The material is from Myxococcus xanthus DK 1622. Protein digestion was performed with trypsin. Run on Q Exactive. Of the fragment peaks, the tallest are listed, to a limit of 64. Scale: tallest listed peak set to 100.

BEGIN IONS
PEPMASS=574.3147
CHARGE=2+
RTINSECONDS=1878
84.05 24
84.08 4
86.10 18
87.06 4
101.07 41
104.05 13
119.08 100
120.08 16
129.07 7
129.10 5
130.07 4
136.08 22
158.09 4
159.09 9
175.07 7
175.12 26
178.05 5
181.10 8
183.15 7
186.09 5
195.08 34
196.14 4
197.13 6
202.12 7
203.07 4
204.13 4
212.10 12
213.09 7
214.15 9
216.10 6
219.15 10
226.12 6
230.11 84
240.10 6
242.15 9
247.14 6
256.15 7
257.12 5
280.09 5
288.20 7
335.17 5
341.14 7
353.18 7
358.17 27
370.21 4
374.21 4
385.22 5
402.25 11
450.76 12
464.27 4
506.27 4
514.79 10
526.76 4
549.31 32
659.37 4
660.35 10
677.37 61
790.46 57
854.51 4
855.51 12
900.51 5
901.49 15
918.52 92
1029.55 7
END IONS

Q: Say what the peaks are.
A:
* 175.12 = y1
* 288.20 = y2
* 402.25 = y3
* 549.31 = y4
* 677.37 = y5
* 790.46 = y6
* 918.52 = y7
* 230.11 = b2
* 358.17 = b3
* 158.09 = y1-NH3
* 385.22 = y3-NH3
* 660.35 = y5-NH3
* 901.49 = y7-NH3
* 1029.55 = y8-NH3
* 212.10 = b2-H2O
* 213.09 = b2-NH3
* 341.14 = b3-NH3
* 202.12 = a2
* 214.15 = int(QI-CO)
* 242.15 = int(QI)
* 257.12 = int(QQ)
* 370.21 = int(QQI)
* 84.05 = imm(Q-NH3)
* 86.10 = imm(L/I)
* 87.06 = imm(N)
* 101.07 = imm(Q)
* 120.08 = imm(F)

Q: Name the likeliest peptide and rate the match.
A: TQQIQFNLR (confidence 0.99)

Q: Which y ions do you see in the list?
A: y1, y2, y3, y4, y5, y6 and y7.